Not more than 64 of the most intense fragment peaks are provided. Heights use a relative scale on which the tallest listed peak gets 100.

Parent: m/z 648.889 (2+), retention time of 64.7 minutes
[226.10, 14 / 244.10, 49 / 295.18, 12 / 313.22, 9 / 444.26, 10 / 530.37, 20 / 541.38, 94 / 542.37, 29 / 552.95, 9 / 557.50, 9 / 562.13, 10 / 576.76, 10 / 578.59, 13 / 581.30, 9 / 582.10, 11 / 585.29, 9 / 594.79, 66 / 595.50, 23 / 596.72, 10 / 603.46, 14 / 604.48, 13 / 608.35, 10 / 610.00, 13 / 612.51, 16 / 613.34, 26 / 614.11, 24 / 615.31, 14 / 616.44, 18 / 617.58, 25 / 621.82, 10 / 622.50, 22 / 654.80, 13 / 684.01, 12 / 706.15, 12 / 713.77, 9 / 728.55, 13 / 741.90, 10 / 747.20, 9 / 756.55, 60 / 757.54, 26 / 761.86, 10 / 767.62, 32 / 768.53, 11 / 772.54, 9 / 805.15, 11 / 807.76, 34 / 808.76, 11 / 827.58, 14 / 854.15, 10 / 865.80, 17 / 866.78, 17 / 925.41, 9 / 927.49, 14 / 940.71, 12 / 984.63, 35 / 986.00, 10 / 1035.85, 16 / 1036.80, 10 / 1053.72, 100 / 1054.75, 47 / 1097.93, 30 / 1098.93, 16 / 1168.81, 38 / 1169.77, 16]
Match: KALGC(cam)IIPSLPK, 0.99
Mods: carbamidomethylation on C5
Molecular formula: C59H105N15O15S
Matched intensity: 47%
Bond coverage: 8 of 11
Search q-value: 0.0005
Measured neutral mass: 1295.763 Da
Order not shown by the fragments: A2-L3, P11-K12
Fragment matches:
244.10  y2
313.22  b3
444.26  y4
530.37  b5
541.38  y5
542.37  y5 13C
728.55  a7
756.55  b7
757.54  b7 13C
767.62  y7
768.53  y7 13C
927.49  y8
940.71  b9
984.63  y9
1053.72  b10
1054.75  b10 13C
1168.81  y11
1169.77  y11 13C

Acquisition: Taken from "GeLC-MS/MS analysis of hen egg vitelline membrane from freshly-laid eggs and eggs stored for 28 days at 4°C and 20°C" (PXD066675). This sample is of Gallus gallus origin. Peptides were produced with trypsin as the protease. The mass spectrometer was LTQ Orbitrap Velos. Fragments were measured at unit resolution, so match them within 0.5 m/z.